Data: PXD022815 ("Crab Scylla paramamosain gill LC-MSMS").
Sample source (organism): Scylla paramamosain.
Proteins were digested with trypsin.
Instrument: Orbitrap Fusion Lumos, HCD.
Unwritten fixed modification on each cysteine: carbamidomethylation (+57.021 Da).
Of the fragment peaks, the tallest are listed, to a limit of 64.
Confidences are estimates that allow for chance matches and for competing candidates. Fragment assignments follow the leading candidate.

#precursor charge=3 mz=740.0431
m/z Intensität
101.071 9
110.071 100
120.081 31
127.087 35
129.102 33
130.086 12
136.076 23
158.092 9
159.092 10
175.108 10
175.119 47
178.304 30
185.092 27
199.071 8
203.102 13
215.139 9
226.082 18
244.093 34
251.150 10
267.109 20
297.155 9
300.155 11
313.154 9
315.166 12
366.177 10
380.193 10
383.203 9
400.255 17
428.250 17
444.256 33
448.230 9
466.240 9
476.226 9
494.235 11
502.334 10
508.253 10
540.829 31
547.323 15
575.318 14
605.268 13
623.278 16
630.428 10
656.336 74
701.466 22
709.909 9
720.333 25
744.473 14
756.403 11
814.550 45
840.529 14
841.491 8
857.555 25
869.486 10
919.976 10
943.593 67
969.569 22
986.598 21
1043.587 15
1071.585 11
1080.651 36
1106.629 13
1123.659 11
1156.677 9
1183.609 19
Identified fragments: 175.119: y1 +R, 508.253: y4 +SM(+15.99)V, 623.278: y5 +D, 720.333: y6 +P, 203.102: b2 +TT, 1071.585: b9, 158.092: y1-NH3, 444.256: y4-CH4SO, 605.268: y5-H2O, 656.336: y6-CH4SO, 185.092: b2-H2O, 175.108: a2, 1043.587: a9, 101.071: imm. Q, 136.076: imm. Y
Plausible peptides:
  TTLPERYPLLQADPDSM(+15.99)VR: 0.90
Modifications: oxidation on M17 | Elemental formula: C96H156N26O32S | Theoretical neutral mass: 2217.1100 Da | Precursor mass error: -1.1 ppm | Source protein: Microtubule-actin cross-linking factor 1 (O3P69_011965, A0AAW0SK90) | Precursor neutral mass: 2217.107 Da | Order taken from the database: L3-L9, L10-D13, S16-V18